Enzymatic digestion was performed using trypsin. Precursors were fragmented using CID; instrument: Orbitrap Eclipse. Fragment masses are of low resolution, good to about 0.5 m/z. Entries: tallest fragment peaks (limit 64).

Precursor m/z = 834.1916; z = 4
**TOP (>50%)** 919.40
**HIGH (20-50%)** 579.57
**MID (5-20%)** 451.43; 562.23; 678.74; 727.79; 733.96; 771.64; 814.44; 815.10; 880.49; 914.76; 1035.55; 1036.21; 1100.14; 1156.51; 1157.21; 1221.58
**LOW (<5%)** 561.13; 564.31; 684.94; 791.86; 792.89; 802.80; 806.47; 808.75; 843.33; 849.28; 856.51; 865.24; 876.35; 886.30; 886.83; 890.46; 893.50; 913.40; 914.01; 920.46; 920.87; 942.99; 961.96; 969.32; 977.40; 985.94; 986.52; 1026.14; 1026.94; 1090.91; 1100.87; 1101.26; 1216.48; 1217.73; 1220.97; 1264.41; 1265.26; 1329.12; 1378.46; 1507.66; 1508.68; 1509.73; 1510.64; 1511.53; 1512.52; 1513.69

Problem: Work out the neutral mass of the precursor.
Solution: In daltons, 3332.737, from (m/z − 1.00728) × 4.

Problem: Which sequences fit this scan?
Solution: [TMTpro]-ASEQETAK[TMTpro]EEDGSVELESQVQK[TMTpro] (prob. 99%)

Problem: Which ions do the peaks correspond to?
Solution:
451.43  y1
579.57  y2
678.74  y3
727.79  b8 2+
806.47  y4
893.50  y5
919.40  b20 3+
1035.55  b14 2+
1100.14  b15 2+
1221.58  b17 2+
1329.12  b19 2+

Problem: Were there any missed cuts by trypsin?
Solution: 1 found, after K8.